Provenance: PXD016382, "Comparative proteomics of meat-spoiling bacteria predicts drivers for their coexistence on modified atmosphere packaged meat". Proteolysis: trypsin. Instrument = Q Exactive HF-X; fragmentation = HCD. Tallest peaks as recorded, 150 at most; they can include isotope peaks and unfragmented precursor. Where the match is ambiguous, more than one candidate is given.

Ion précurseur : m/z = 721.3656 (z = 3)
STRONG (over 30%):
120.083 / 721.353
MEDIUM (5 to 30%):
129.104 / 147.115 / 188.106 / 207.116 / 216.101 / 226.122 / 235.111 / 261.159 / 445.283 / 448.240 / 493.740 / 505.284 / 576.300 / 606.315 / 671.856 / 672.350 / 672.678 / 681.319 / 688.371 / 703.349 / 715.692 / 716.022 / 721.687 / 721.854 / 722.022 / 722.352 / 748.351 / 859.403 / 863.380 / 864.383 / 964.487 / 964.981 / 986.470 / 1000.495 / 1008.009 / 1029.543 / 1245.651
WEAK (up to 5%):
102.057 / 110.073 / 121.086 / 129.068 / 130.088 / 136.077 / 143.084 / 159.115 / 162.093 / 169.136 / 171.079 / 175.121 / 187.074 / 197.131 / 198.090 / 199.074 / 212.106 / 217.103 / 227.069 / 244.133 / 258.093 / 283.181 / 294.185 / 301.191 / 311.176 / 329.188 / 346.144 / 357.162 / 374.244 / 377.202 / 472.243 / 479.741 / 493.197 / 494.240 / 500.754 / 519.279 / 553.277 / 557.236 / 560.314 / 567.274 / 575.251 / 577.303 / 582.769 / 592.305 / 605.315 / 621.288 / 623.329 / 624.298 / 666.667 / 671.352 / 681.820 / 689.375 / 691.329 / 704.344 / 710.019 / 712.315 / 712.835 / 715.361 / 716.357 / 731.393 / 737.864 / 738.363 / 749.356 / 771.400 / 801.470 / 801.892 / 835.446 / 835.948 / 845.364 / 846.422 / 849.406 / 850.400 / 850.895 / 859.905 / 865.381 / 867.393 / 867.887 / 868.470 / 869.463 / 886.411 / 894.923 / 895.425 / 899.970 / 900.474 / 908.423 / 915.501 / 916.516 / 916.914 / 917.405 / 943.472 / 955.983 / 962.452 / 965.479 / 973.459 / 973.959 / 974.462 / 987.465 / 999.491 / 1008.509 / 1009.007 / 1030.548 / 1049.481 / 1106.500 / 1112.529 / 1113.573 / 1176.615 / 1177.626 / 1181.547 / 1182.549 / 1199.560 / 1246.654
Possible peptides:
* FSEEKVEHFNNLQDALNK - 0.99
PTMs: none; Chemical formula: C95H144N26O32; Theoretical neutral mass: 2161.0440 Da; Backbone bonds with an ion: 16 of 17; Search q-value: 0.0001; Measured neutral mass: 2161.075 Da; Residues the ladder does not order: V6-E7
What each peak is: 102.057 (imm E), 110.073 (imm H), 120.083 (imm F), 121.086 (imm F isotope), 129.104 (y1-H2O), 130.088 (y1-NH3), 147.115 (y1), 207.116 (a2), 235.111 (b2), 244.133 (y2-NH3), 261.159 (y2), 346.144 (b3-H2O), 374.244 (y3), 445.283 (y4), 493.197 (b4), 493.740 (b8^2), 494.240 (b8^2 isotope), 560.314 (y5), 567.274 (b9^2), 624.298 (b10^2), 681.319 (b11^2), 681.820 (b11^2 isotope), 688.371 (y6), 689.375 (y6 isotope), 715.361 (prec-H2O^3), 715.692 (prec-NH3^3), 716.022 (prec-NH3^3 isotope), 716.357 (prec-NH3^3 2nd isotope), 737.864 (b12^2), 738.363 (b12^2 isotope), 771.400 (y13^2), 801.892 (b13^2), 835.446 (y14^2), 835.948 (y14^2 isotope), 849.406 (b7), 850.895 (b14-NH3^2), 859.403 (b14^2), 859.905 (b14^2 isotope), 886.411 (b15-NH3^2), 894.923 (b15^2), 895.425 (b15^2 isotope), 899.970 (y15^2), 900.474 (y15^2 isotope), 915.501 (y8), 955.983 (y16-NH3^2), 964.487 (y16^2), 964.981 (y16^2 isotope), 965.479 (y16^2 2nd isotope), 986.470 (b8), 987.465 (b8 isotope), 999.491 (b17-H2O^2), 1008.009 (y17^2), 1008.509 (y17^2 isotope), 1009.007 (y17^2 2nd isotope), 1029.543 (y9), 1030.548 (y9 isotope), 1176.615 (y10), 1177.626 (y10 isotope)